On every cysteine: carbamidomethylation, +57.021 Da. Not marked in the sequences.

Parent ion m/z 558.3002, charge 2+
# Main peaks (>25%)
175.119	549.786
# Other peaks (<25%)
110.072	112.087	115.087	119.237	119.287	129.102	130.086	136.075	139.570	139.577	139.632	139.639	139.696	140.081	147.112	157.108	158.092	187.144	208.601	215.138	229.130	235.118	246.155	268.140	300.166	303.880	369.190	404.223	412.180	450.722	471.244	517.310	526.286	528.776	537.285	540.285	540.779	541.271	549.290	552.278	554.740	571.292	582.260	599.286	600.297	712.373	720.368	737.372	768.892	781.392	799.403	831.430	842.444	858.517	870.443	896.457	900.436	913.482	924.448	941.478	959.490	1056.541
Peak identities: 112.087 (immonium R-NH3), 157.108 (y1-H2O+), 158.092 (y1-NH3+), 175.119 (y1+), 229.130 (y2-NH3+), 246.155 (y2+), 268.140 (b2-NH3+), 300.166 (y3-NH3+), 404.223 (y4+), 471.244 (b9++), 517.310 (y5+), 549.290 (p-H2O++), 549.786 (p-NH3++), 571.292 (a5+), 582.260 (b5-NH3+), 599.286 (b5+), 712.373 (b6+), 781.392 (b7-H2O+), 799.403 (b7+), 831.430 (y8+), 842.444 (a8+), 870.443 (b8+), 913.482 (a9+), 924.448 (b9-NH3+), 941.478 (b9+), 959.490 (y9+)
ID: RQGQELSAAR, probability 99%
PTMs: none
Precursor mass error: +1.4 ppm
Backbone bonds with an ion: 7 of 9
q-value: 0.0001
Source protein: UBX domain-containing protein 1 (UBXN1, Q04323)
Neutral mass: 1114.586 Da

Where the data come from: The sample is from Homo sapiens. Enzymatic digestion was performed using trypsin. MS instrument: Q Exactive | fragmentation: HCD.